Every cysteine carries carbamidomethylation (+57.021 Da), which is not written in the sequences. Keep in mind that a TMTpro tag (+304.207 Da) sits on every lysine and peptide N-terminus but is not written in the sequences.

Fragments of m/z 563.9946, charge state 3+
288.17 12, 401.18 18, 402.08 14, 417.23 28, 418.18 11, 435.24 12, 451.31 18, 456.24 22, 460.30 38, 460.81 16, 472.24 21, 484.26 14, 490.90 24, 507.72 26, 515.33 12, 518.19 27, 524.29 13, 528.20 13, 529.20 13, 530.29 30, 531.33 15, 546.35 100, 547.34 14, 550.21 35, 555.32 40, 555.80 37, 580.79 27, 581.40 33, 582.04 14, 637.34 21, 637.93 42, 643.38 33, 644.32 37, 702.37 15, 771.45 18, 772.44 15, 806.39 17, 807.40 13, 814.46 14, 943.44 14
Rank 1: GEDSLLQLLELR, 90%
Modifications: only the fixed ones
Chemical formula: C68[13C]7H129N17[15N]2O24
Bonds covered: 6 of 11
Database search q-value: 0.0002
Protein: HTH gntR-type domain-containing protein (KY5_2987, A0A291Q943)
Taxon: Streptomyces formicae
Neutral mass: 1688.962 Da
Stretches of unproven order: G1-L5, L11-R12
Assigned peaks:
288.17 12 <y2>, 401.18 18 <?>, 402.08 14 <?>, 417.23 28 <y3>, 418.18 11 <y3 isotope>, 435.24 12 <?>, 451.31 18 <b6-H2O++>, 456.24 22 <?>, 460.30 38 <b6++>, 460.81 16 <?>, 472.24 21 <?>, 484.26 14 <?>, 490.90 24 <?>, 507.72 26 <?>, 515.33 12 <b7-H2O++>, 518.19 27 <?>, 524.29 13 <b7++>, 528.20 13 <?>, 529.20 13 <?>, 530.29 30 <y4>, 531.33 15 <?>, 546.35 100 <?>, 547.34 14 <?>, 550.21 35 <?>, 555.32 40 <?>, 555.80 37 <?>, 580.79 27 <b8++>, 581.40 33 <?>, 582.04 14 <?>, 637.34 21 <b9++>, 637.93 42 <?>, 643.38 33 <y5>, 644.32 37 <?>, 702.37 15 <b10++>, 771.45 18 <y6>, 772.44 15 <?>, 806.39 17 <b5>, 807.40 13 <?>, 814.46 14 <?>, 943.44 14 <?>

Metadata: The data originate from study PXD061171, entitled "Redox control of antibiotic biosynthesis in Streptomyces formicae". Derived from Streptomyces formicae. The sample: material: whole-cell biomass; medium: SFM agar; time: 5 days growth. Proteolytic enzyme: trypsin. Recorded with CID fragmentation (instrument: Orbitrap Eclipse). Fragment tolerance: 0.5 m/z.